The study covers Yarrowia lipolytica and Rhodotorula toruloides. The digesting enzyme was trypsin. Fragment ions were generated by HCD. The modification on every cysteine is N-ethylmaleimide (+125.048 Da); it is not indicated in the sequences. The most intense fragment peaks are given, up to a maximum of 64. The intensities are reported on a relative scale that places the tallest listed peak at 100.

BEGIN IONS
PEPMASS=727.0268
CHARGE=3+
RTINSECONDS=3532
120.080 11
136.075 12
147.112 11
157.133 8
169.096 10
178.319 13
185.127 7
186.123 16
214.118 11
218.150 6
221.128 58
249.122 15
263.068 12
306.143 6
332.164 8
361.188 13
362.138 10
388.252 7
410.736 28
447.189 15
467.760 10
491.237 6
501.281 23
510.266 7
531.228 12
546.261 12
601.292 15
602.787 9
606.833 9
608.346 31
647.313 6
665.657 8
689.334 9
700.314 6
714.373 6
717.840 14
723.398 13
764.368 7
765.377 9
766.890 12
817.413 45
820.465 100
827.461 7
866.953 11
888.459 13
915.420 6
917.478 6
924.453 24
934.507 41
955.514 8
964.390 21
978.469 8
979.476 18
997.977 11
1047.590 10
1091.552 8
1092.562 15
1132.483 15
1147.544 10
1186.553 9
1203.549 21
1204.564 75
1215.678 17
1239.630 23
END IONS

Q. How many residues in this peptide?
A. The peptide has 21 residues.

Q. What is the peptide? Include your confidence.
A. LAM(+15.99)DVTSDDPALNPPHTLGAK (near certain)

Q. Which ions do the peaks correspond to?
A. 820.465 is y8 | 817.413 is y16(2+) | 934.507 is y9 | 608.346 is y12(2+) | 410.736 is y8(2+) | 924.453 is y18(2+) | 964.390 is b9 | 1215.678 is y12 | 1132.483 is b11 | 447.189 is b4 | 546.261 is b5 | 263.068 is internal-M(+15.99)D | 766.890 is y15(2+) | 147.112 is y1 | 997.977 is y19(2+) | 866.953 is y17(2+) | 467.760 is y9(2+) | 169.096 is internal-PA | 362.138 is internal-M(+15.99)DV | 1047.590 is y10 | 689.334 is y20(3+) | 665.657 is y19(3+) | 157.133 is a2 | 332.164 is b3 | 185.127 is b2 | 388.252 is y4 | 917.478 is y9-17 | 647.313 is b6 | 218.150 is y2 | 714.373 is y14-18(2+)